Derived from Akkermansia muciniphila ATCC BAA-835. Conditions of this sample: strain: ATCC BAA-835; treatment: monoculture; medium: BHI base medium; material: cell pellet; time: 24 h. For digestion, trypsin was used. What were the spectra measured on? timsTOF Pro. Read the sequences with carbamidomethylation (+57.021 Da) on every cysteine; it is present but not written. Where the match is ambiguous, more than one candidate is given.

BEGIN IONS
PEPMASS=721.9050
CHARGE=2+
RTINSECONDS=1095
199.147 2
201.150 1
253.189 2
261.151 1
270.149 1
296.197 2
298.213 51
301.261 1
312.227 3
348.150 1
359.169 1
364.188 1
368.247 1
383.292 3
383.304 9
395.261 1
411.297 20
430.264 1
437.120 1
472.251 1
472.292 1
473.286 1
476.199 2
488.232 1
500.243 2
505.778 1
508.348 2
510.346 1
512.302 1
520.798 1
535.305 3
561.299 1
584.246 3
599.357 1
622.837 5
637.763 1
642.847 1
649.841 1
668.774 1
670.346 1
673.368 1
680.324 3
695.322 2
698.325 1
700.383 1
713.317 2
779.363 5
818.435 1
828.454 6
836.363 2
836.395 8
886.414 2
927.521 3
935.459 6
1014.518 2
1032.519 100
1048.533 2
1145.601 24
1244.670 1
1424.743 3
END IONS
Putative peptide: VVVIPVGEDSLTSK, 99%
Modified residues: none; Share of listed intensity explained: 74%; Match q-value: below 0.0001; Protein: NfeD-like C-terminal domain-containing protein (Amuc_1624, B2UM00); Measured neutral mass: 1441.795 Da
Ion assignments: 199.147 b2, 298.213 b3, 312.227 int(VVI), 411.297 b4, 430.264 y4-H2O, 508.348 b5, 535.305 y5, 622.837 y12++, 779.363 y7, 836.395 y8, 935.459 y9, 1014.518 y10-H2O, 1032.519 y10, 1145.601 y11, 1244.670 y12